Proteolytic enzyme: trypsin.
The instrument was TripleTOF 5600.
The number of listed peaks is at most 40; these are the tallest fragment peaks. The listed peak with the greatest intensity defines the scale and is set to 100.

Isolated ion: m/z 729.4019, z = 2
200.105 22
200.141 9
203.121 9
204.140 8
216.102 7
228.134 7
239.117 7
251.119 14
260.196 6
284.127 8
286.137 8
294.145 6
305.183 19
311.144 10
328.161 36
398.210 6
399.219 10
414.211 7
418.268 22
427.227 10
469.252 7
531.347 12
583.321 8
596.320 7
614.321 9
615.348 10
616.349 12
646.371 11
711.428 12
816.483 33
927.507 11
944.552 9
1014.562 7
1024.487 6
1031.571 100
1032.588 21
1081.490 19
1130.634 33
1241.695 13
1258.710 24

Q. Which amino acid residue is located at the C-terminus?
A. K, that is, lysine.

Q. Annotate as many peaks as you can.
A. 200.105 b2; 200.141 int(QV-CO); 228.134 int(QV); 286.137 int(GLD); 305.183 y3; 328.161 b3; 418.268 y4; 427.227 b4; 531.347 y5; 646.371 y6; 816.483 y8; 927.507 y9-NH3; 944.552 y9; 1014.562 y10-NH3; 1031.571 y10; 1130.634 y11; 1241.695 y12-NH3; 1258.710 y12

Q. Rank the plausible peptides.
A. AQQVSQGLDILTGK, confident, 99%